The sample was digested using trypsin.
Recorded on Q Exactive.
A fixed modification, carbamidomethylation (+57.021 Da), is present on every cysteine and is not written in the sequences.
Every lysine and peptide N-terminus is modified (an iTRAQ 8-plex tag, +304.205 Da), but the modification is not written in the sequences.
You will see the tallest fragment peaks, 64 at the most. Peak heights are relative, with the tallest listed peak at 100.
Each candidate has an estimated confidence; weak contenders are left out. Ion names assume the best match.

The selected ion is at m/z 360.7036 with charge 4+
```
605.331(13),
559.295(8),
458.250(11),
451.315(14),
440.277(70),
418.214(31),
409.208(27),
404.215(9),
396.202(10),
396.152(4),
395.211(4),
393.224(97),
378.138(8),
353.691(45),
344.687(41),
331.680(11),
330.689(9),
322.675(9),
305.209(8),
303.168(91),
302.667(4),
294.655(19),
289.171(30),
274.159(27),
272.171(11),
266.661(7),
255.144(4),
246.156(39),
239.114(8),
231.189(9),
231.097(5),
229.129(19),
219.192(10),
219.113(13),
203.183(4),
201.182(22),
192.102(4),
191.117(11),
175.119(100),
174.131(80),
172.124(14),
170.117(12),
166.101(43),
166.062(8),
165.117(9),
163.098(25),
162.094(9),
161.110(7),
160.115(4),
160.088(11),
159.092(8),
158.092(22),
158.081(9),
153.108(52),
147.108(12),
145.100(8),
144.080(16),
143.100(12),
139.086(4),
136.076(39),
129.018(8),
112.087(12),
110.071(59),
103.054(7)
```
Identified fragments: y1 +R (175.119); y2 +A (246.156); y3 +F (393.224); b2 +YH (605.331); b2²⁺ (303.168); b3²⁺ +T (353.691); b4²⁺ +E (418.214); y1-NH3 (158.092); y2-NH3 (229.129); b3-H2O²⁺ (344.687); b4-H2O²⁺ (409.208); a1 (440.277); FA-CO internal (191.117); FA internal (219.113); TE internal (231.097); HT internal (239.114); imm. H (110.071); imm. R-NH3 (112.087); imm. Y (136.076); intact tag (305.209)
Peptide candidates:
* YHTEIVFAR, 98%
PTMs: only the fixed ones
Elemental formula: C60[13C]7H102N17[15N]O17
Mass error: -1.6 ppm
Matched intensity: 55%
Precursor neutral mass: 1438.785 Da
Order not shown by the fragments: Y1-H2, I5-V6